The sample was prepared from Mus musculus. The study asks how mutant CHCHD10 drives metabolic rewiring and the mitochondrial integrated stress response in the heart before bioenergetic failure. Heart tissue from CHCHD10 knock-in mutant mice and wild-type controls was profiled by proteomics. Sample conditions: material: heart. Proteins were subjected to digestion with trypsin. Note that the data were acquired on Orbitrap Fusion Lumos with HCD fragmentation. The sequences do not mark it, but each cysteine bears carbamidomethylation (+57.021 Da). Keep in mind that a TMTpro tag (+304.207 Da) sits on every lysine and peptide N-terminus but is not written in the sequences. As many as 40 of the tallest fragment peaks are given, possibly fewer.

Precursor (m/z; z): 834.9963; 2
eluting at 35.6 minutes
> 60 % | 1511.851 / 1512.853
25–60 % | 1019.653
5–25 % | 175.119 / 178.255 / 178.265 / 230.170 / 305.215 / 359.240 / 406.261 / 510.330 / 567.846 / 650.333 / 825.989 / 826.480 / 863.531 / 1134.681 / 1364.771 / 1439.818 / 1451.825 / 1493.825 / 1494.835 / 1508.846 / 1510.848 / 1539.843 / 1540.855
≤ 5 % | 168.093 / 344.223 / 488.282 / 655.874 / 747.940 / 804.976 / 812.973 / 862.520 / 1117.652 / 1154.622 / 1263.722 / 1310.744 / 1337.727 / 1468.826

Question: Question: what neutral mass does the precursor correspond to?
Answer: Mass (neutral) 1667.978 Da, computed as (m/z − 1.00728) × 2.

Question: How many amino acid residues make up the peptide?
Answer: A total of 9 residues.

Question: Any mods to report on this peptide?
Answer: Modifications to report: none.

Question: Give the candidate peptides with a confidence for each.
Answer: TEDVKEAIR (confident)

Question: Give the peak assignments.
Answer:
175.119 → y1
359.240 → y3
488.282 → y4
1019.653 → y6
510.330 → y6 2+
1134.681 → y7
567.846 → y7 2+
1263.722 → y8
406.261 → b1
650.333 → b3
1310.744 → b6
655.874 → b6 2+
747.940 → b8 2+
1117.652 → y7-NH3
825.989 → parent-H2O 2+
826.480 → parent-NH3 2+
305.215 → intact tag